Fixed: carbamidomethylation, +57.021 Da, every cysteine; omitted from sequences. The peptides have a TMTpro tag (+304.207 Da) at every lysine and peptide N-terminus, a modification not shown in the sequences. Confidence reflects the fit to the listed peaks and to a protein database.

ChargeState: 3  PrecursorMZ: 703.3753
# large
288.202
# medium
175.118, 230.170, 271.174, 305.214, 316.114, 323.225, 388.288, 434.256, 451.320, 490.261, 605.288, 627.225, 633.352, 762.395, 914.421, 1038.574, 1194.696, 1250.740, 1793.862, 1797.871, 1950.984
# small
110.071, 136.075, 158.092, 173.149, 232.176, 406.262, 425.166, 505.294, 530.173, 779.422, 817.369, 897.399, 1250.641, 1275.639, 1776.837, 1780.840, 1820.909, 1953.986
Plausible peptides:
1. EAQEKPPDDSDLR (very high)
Chemical formula: C77[13C]14H148N20[15N]4O32; Cleavages seen: 10 of 12; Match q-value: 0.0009; Source protein: Rho GTPase-activating protein 18 (Arhgap18, Q8K0Q5); Residues: 178-190
Ion assignments: 158.092 y_1-NH3, 175.118 y_1, 271.174 y_2-NH3, 288.202 y_2, 305.214 tag ion, 406.262 a_1, 425.166 PPDD internal, 434.256 b_1, 490.261 y_4, 505.294 b_2, 530.173 PDDSD internal, 605.288 y_5, 627.225 PPDDSD internal, 633.352 b_3, 762.395 b_4, 817.369 y_7, 897.399 y_8-NH3, 914.421 y_8, 1194.696 b_5, 1820.909 b_11

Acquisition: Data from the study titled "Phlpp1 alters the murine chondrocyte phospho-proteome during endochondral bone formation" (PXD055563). Taxon: Mus musculus. Recorded for this sample: material: chondrocytes; extract: total protein (unenriched); fraction: 12. Protease for the digest: trypsin. Acquired on Orbitrap Fusion Lumos.